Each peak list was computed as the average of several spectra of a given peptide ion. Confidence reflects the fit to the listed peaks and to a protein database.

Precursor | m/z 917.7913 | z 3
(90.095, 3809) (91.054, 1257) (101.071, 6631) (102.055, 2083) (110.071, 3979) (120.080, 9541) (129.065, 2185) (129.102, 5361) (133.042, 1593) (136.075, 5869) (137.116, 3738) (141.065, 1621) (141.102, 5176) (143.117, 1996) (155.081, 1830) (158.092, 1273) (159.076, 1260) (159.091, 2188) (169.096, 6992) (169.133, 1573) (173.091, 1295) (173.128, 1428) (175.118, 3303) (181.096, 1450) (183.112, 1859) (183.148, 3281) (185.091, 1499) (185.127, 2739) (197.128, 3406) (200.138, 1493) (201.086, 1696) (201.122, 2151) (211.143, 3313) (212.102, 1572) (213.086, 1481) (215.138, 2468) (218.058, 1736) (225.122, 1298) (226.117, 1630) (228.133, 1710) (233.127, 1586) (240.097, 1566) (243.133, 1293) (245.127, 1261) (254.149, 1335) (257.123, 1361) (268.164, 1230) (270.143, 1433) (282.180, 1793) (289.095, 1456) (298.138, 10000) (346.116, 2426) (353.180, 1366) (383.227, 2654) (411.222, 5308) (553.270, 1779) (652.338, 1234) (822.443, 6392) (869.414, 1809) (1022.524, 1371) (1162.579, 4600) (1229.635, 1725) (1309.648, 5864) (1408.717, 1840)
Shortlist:
1) IPAEIGC(+57.02)QLQQVFGM(+57.02)AEGLVNYTR - 0.90
Mods: carbamidomethylation on C7 and carbamidomethylation on M15
Monoisotopic mass: 2750.3520 Da
Share of listed intensity explained: 41%
Backbone bonds with an ion: 9 of 23
Source protein: Enterobactin synthase component E (entE, P10378)
Residues: 320-343
Species: Escherichia coli
Peak labels:
(90.095, 3809)(?) (91.054, 1257)(?) (101.071, 6631)(immonium Q) (102.055, 2083)(immonium E) (110.071, 3979)(?) (120.080, 9541)(immonium F) (129.065, 2185)(?) (129.102, 5361)(?) (133.042, 1593)(immonium C(cam)) (136.075, 5869)(immonium Y) (137.116, 3738)(?) (141.065, 1621)(?) (141.102, 5176)(?) (143.117, 1996)(?) (155.081, 1830)(?) (158.092, 1273)(y1-NH3) (159.076, 1260)(?) (159.091, 2188)(?) (169.096, 6992)(?) (169.133, 1573)(?) (173.091, 1295)(?) (173.128, 1428)(?) (175.118, 3303)(y1) (181.096, 1450)(?) (183.112, 1859)(?) (183.148, 3281)(a2) (185.091, 1499)(?) (185.127, 2739)(?) (197.128, 3406)(?) (200.138, 1493)(?) (201.086, 1696)(?) (201.122, 2151)(?) (211.143, 3313)(b2) (212.102, 1572)(?) (213.086, 1481)(?) (215.138, 2468)(?) (218.058, 1736)(?) (225.122, 1298)(?) (226.117, 1630)(?) (228.133, 1710)(?) (233.127, 1586)(?) (240.097, 1566)(?) (243.133, 1293)(?) (245.127, 1261)(?) (254.149, 1335)(?) (257.123, 1361)(?) (268.164, 1230)(?) (270.143, 1433)(?) (282.180, 1793)(b3) (289.095, 1456)(?) (298.138, 10000)(int PAE) (346.116, 2426)(int GC(+57.02)Q) (353.180, 1366)(?) (383.227, 2654)(a4) (411.222, 5308)(b4) (553.270, 1779)(y4) (652.338, 1234)(y5) (822.443, 6392)(y7) (869.414, 1809)(b8) (1022.524, 1371)(y9) (1162.579, 4600)(?) (1229.635, 1725)(?) (1309.648, 5864)(?) (1408.717, 1840)(?)

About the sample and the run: Organism: Escherichia coli. For these spectra the fragmentation method was HCD.